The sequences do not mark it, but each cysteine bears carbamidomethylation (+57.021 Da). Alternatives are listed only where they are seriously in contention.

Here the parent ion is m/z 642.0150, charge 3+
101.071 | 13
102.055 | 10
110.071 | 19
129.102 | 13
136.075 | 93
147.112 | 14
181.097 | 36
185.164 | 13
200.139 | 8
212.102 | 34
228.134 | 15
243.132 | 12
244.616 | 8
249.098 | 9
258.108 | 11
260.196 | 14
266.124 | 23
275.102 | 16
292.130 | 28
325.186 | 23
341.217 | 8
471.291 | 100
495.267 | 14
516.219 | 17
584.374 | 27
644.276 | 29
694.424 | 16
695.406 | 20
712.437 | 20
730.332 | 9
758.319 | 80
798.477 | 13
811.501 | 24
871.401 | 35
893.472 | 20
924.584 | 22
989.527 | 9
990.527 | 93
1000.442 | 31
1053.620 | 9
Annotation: 147.112 y1 +K, 260.196 y2 +L, 471.291 y4 +PN, 584.374 y5 +L, 712.437 y6 +Q, 811.501 y7 +V, 924.584 y8 +L, 1053.620 y9 +E, 266.124 b2 +HQ, 516.219 b4 +SY, 644.276 b5 +Q, 758.319 b6 +N, 871.401 b7 +L, 1000.442 b8 +E, 129.102 y1-H2O, 695.406 y6-NH3, 249.098 b2-NH3, 200.139 internal-NL-CO, 212.102 internal-PN, 228.134 internal-NL, 243.132 internal-LE, 292.130 internal-YQ, 325.186 internal-LPN, 341.217 internal-LVQ, 101.071 immonium Q, 102.055 immonium E, 110.071 immonium H, 136.075 immonium Y
Peptide call: HQSYQNLELVQLPNLK, 0.99
PTMs: none; Precursor error: +0.9 ppm; Matched intensity: 74%; Backbone bonds with an ion: 12 of 15; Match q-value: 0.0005

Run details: Digest: trypsin. The mass spectrometer was Q Exactive. Fragments with a clear isotope pattern were recalculated as singly charged ions.